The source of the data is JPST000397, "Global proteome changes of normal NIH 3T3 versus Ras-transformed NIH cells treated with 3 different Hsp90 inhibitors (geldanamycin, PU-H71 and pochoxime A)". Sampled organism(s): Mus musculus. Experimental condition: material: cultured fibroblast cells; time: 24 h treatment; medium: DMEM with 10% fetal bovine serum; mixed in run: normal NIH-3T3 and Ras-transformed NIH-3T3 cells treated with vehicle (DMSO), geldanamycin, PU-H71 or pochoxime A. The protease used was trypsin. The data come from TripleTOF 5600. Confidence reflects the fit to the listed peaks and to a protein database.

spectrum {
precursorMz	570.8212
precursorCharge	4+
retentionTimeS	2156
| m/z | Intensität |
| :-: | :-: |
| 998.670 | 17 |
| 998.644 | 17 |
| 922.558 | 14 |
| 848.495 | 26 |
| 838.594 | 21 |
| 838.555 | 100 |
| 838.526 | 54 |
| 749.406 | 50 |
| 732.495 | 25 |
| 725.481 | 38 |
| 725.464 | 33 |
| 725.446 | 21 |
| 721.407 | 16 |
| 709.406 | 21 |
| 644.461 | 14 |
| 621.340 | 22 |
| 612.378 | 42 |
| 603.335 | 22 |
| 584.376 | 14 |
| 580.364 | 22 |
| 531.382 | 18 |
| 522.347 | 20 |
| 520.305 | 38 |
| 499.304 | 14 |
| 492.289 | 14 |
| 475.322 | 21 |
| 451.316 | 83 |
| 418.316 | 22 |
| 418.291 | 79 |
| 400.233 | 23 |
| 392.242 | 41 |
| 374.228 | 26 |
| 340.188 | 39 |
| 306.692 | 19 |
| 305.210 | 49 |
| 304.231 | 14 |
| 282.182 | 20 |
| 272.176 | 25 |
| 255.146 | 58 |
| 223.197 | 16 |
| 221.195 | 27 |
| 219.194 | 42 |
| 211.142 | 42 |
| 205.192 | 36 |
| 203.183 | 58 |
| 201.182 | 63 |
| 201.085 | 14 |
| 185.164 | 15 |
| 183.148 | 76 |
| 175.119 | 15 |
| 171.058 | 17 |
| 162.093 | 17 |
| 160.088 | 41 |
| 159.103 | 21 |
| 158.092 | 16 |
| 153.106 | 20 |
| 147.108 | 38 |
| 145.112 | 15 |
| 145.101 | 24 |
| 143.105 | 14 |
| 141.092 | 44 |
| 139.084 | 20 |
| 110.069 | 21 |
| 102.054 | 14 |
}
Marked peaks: 451.316: y(1)+, 580.364: y(2)+, 709.406: y(3)+, 392.242: b(1)+, 520.305: b(2)+, 621.340: b(3)+, 749.406: b(4)+, 603.335: b(3)-H2O+, 721.407: a(4)+, 102.054: Imm-E, 305.210: intact tag
Proposed sequence: [iTRAQ8plex]-SQTQVISIPLEAEEK[iTRAQ8plex]
How sure: 99%
Mods: an iTRAQ 8-plex tag on the N-terminus and an iTRAQ 8-plex tag on K15; Elemental formula: C86[13C]14H170N24[15N]2O33; Precursor mass error: -12.1 ppm; Matched intensity: 19%; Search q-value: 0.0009; Stretches of unproven order: V5-A12